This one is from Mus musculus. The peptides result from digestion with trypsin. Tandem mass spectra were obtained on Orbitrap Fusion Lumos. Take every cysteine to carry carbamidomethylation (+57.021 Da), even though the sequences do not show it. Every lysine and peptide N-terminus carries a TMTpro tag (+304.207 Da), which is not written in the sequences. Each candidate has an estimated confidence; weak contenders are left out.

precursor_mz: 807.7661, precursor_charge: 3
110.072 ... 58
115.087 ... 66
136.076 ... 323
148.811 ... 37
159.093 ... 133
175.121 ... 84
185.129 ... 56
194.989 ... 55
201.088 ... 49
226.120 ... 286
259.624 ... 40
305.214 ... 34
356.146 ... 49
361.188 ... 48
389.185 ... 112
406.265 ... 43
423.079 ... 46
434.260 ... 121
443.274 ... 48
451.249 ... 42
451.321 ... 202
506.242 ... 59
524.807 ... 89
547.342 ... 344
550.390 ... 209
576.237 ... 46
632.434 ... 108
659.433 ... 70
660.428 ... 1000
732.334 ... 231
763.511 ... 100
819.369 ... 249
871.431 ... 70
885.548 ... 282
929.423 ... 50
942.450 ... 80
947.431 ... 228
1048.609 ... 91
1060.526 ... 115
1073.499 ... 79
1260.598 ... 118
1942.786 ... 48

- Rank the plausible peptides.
  ELIPQYLAELQSPEEMAR [99%]

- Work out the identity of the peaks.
  660.428 is b3; 547.342 is b2; 136.076 is immonium Y; 226.120 is internal PQ; 885.548 is b5; 819.369 is y7; 732.334 is y6; 947.431 is y8; 434.260 is b1; 1260.598 is y11; 1060.526 is y9; 389.185 is internal PQY; 632.434 is a3; 1048.609 is b6; 175.121 is y1; 506.242 is y4; 185.129 is internal LA; 929.423 is y8-H2O; 201.088 is internal AE; 356.146 is internal PEE; 406.265 is a1; 305.214 is intact tag

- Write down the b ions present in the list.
  b1, b2, b3, b5 and b6.

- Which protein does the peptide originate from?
  Tubulin-specific chaperone D (Tbcd, Q8BYA0), residues 757 to 774.